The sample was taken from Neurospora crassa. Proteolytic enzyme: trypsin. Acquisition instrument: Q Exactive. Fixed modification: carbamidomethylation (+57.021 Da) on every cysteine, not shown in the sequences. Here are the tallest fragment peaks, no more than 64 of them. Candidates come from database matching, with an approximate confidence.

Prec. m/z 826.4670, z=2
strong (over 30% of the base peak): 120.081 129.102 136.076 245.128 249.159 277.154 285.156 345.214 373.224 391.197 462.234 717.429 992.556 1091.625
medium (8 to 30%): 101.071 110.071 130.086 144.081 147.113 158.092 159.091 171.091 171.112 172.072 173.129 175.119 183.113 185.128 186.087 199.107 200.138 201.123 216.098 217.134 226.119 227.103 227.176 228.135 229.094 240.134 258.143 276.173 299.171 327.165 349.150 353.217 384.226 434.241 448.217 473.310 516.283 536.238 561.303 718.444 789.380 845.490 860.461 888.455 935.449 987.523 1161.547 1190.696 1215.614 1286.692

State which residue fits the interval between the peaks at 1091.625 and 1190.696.
The gap equals 99.071 and corresponds to valine (V), which has a residue mass of 99.068.

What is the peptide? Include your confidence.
{"YINAVVFGAPFKPTK": "confident, 99%"}

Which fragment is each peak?
147.113 y1; 345.214 y3; 473.310 y4; 717.429 y6; 845.490 y8; 992.556 y9; 1091.625 y10; 1190.696 y11; 277.154 b2; 391.197 b3; 462.234 b4; 561.303 b5; 129.102 y1-H2O; 130.086 y1-NH3; 249.159 a2; 434.241 a4; 158.092 int NA-CO; 171.112 int AV; 186.087 int NA; 199.107 int PT; 200.138 int IN-CO; 217.134 int PF-CO; 226.119 int GAP; 228.135 int IN; 245.128 int PF; 276.173 int FK; 285.156 int NAV; 299.171 int INA; 373.224 int PFK; 384.226 int NAVV; 120.081 immonium F; 136.076 immonium Y